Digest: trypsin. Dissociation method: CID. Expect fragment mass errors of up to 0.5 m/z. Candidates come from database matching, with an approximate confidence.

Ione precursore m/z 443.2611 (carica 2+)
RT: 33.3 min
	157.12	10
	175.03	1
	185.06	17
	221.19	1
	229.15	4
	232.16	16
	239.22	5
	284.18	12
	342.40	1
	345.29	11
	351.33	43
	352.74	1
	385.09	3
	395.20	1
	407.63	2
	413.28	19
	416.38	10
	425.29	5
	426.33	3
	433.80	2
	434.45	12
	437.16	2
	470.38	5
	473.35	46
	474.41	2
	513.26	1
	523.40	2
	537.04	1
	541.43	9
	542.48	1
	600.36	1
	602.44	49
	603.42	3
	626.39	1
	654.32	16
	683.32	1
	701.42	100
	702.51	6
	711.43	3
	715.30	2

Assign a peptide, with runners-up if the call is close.
AIVEGAIGR - 99%

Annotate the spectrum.
232.16: y2, 345.29: y3, 416.38: y4, 473.35: y5, 602.44: y6, 701.42: y7, 351.33: y7^2, 185.06: b2, 284.18: b3, 413.28: b4, 470.38: b5, 541.43: b6, 654.32: b7, 711.43: b8, 523.40: b6-H2O, 157.12: a2 or y1-H2O, 434.45: parent-H2O^2, 474.41: y5+i, 542.48: b6+i, 603.42: y6+i, 702.51: y7+i

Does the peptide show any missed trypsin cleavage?
It has none.

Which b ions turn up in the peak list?
b2, b3, b4, b5, b6, b7 and b8.